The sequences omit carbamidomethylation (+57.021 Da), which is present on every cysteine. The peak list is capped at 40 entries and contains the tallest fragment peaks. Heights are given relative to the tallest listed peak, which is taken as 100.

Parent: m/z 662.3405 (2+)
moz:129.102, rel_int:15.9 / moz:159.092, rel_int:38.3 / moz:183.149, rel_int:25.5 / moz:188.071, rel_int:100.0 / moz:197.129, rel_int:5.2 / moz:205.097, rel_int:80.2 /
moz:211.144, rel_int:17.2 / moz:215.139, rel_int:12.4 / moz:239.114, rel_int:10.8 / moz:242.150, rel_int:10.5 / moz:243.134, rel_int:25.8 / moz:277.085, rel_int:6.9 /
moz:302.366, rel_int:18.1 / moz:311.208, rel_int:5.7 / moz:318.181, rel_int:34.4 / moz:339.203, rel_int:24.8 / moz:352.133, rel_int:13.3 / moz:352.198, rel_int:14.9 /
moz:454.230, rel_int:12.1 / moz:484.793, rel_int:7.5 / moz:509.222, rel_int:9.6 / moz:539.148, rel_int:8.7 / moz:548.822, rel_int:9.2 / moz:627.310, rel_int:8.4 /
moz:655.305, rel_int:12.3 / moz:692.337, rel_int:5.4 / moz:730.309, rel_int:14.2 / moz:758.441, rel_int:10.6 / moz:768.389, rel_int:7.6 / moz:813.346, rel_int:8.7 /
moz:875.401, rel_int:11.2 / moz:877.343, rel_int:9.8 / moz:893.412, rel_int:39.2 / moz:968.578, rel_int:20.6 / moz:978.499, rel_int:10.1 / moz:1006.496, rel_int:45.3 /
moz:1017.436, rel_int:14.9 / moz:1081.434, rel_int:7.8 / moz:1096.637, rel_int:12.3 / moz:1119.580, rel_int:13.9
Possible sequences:
1) THIPDGAGSGIIW (high)
Modified residues: none; Molecular formula: C60H90N16O18; Calculated monoisotopic mass: 1322.6619 Da; Precursor mass error: +3.4 ppm; Share of listed intensity explained: 40%; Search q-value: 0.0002; Peptide ends: one end was not made by the enzyme; Stretches of unproven order: T1-H2, P4-A7, G8-G10
Peak annotations: y_1 205.10 | y_2 318.18 | b_2 239.11 | b_3 352.20 | b_7 692.34 | b_10 893.41 | b_11 1006.50 | b_12 1119.58 | b_10-H2O 875.40 | a_11 978.50 | immonium W 159.09

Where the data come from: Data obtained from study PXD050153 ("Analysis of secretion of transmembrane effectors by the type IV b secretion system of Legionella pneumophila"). The sample under study is from Legionella pneumophila. The digestion used trypsin. Instrument used: Q Exactive. Fragmentation used: HCD.